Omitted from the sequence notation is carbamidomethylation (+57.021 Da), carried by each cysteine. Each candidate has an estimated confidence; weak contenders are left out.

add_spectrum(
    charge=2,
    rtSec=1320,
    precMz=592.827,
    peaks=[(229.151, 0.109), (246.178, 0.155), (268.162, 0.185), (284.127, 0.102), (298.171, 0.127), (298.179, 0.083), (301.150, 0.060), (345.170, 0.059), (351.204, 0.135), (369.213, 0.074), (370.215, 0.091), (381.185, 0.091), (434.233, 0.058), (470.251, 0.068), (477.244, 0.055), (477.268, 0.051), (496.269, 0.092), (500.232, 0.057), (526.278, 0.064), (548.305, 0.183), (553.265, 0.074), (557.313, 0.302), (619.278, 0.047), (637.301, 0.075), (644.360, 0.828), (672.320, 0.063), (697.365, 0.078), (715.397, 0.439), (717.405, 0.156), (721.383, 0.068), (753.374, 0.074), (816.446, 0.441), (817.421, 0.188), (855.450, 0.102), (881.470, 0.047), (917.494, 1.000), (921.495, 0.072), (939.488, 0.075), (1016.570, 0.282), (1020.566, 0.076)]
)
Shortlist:
  APVTTAPATEVK	very high
Modified residues: none
Chemical formula: C52H89N13O18
Share of listed intensity explained: 67%
Bonds covered: 7 of 11
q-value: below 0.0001
Protein match: Peptidoglycan glycosyltransferase (SAMN05444388_101487, A0A1M5GND1)
Residues: 636-647
Taxon: Flavobacterium johnsoniae
Neutral mass: 1183.639 Da
Fragment annotation:
917.494 → y9
644.360 → y6
816.446 → y8
715.397 → y7
557.313 → y11^2
1016.570 → y10
268.162 → b3
548.305 → y11-H2O^2
246.178 → y2
351.204 → b4-H2O
229.151 → y2-NH3
298.179 → int(PVT)
939.488 → b10
369.213 → b4

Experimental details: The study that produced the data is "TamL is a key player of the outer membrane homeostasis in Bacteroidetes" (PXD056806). organism=Flavobacterium johnsoniae. The sample: medium: CYE medium. Digested with trypsin. Recorded on timsTOF Pro.